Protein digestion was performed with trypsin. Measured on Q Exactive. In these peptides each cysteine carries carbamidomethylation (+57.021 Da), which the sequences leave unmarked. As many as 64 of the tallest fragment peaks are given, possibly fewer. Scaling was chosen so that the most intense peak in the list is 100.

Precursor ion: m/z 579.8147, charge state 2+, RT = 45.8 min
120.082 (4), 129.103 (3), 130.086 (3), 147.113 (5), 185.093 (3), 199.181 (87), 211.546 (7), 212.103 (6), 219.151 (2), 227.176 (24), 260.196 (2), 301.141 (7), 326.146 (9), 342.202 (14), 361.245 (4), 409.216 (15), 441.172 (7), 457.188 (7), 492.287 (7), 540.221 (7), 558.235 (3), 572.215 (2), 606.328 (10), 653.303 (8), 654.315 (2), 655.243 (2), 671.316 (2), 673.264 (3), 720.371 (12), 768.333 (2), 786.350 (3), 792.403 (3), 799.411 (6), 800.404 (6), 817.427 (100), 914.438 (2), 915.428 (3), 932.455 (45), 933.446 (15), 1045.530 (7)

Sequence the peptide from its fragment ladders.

Precursor (2+) at m/z 579.8147: neutral mass 1157.615 Da.

y series, read from the C-terminus, beginning at water plus a proton (19.018):
y1 147.113: +128.095 = K
y2 260.196: +113.083 = L/I
y3 361.245: +101.049 = T
y4 492.287: +131.042 = M
y5 606.328: +114.041 = N
y6 720.371: +114.043 = N
y7 817.427: +97.056 = P
y8 932.455: +115.028 = D
y9 1045.530: +113.075 = L/I
The last y ion falls 113.09 short of MH+, which corresponds to L/I

From a start of one proton (1.007), the b ions read from the N-terminal end:
b2 227.176: +226.169 = tentatively L/I + L/I
b3 342.202: +115.026 = D

Matched to LLDPNNMTLK, 1157.611 Da calc. Telling L from I takes more than these masses.

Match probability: 0.99
Peak labels: y_1-H2O = 129.103; y_1-NH3 = 130.086; y_1 = 147.113; a_2 = 199.181; PN internal = 212.103; b_2 = 227.176; y_2 = 260.196; PNN internal = 326.146; b_3 = 342.202; y_3 = 361.245; y_7++ = 409.216; DPNN internal = 441.172; PNNM internal = 457.188; y_4 = 492.287; PNNMT internal = 558.235; y_5 = 606.328; PNNMTL internal = 671.316; y_6 = 720.371; y_7-H2O = 799.411; y_7-NH3 = 800.404; y_7 = 817.427; y_8-H2O = 914.438; y_8-NH3 = 915.428; y_8 = 932.455; y_9 = 1045.530